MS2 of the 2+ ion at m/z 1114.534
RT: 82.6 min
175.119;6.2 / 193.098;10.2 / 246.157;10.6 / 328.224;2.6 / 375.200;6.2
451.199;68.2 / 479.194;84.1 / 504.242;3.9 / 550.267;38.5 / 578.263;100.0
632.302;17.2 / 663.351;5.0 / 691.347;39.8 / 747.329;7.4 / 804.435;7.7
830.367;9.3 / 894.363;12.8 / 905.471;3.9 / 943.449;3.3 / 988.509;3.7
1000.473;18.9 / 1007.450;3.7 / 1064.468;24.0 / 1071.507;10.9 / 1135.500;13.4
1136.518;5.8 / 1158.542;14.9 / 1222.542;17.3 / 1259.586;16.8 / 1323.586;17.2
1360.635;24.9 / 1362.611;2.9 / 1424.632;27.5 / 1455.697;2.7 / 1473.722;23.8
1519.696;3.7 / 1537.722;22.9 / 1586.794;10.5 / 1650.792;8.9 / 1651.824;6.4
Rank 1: (-17.03)-QFGYVILTTSAGIM(+15.99)DQEEAR
Confidence in the match: 0.99
Mods: cyclisation to pyroglutamate on the N-terminus and oxidation on M14 | Molecular formula: C97H150N24O34S | Calculated mass: 2227.0467 Da | Matched intensity: 95% | Bonds covered: 16 of 19 | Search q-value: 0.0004 | Source protein: 40S ribosomal protein S22 (SMACR_02193, A0A8S8ZTY7) | Protein positions: 98-117 | Protein's organism: Sordaria macrospora | Order not shown by the fragments: Q1-Y4
Identified fragments:
175.119;6.2 (y1) / 193.098;10.2 (unknown) / 246.157;10.6 (y2) / 328.224;2.6 (internal-ILT) / 375.200;6.2 (y3)
451.199;68.2 (a4) / 479.194;84.1 (b4) / 504.242;3.9 (y4) / 550.267;38.5 (a5) / 578.263;100.0 (b5)
632.302;17.2 (y5) / 663.351;5.0 (a6) / 691.347;39.8 (b6) / 747.329;7.4 (y6) / 804.435;7.7 (b7)
830.367;9.3 (y7-CH4SO) / 894.363;12.8 (y7) / 905.471;3.9 (b8) / 943.449;3.3 (y8-CH4SO) / 988.509;3.7 (b9-H2O)
1000.473;18.9 (y9-CH4SO) / 1007.450;3.7 (y8) / 1064.468;24.0 (y9) / 1071.507;10.9 (y10-CH4SO) / 1135.500;13.4 (y10)
1136.518;5.8 (unknown) / 1158.542;14.9 (y11-CH4SO) / 1222.542;17.3 (y11) / 1259.586;16.8 (y12-CH4SO) / 1323.586;17.2 (y12)
1360.635;24.9 (y13-CH4SO) / 1362.611;2.9 (unknown) / 1424.632;27.5 (y13) / 1455.697;2.7 (unknown) / 1473.722;23.8 (y14-CH4SO)
1519.696;3.7 (y14-H2O) / 1537.722;22.9 (y14) / 1586.794;10.5 (unknown) / 1650.792;8.9 (y15) / 1651.824;6.4 (unknown)

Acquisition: The sample derives from Sordaria macrospora. Conditions of this sample: genotype: wild type; medium: SWG medium. Protease used: trypsin. The peptide ions were fragmented by HCD; the mass spectrometer was Q Exactive HF.